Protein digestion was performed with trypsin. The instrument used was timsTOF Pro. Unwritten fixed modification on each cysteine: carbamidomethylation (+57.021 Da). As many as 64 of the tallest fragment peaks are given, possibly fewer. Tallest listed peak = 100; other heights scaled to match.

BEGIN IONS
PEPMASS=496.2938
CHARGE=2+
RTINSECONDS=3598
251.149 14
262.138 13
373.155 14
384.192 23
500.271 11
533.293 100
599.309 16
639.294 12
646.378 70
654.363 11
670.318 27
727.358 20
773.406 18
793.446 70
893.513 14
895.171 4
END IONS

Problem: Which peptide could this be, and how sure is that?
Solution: VVFISIADK
Reliability: almost certain

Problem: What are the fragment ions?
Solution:
m/z 533.293: y5
m/z 646.378: y6
m/z 793.446: y7
m/z 262.138: y2

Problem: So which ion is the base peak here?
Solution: Ion: y5. m/z: 533.293. Corresponds to the last 5 residues (SIADK), charge 1+.

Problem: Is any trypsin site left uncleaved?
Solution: Missed sites: 0.

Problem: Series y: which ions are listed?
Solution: y2, y5, y6 and y7.

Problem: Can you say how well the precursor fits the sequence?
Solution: The theoretical m/z is 496.2948, which gives an error of -1.9 ppm.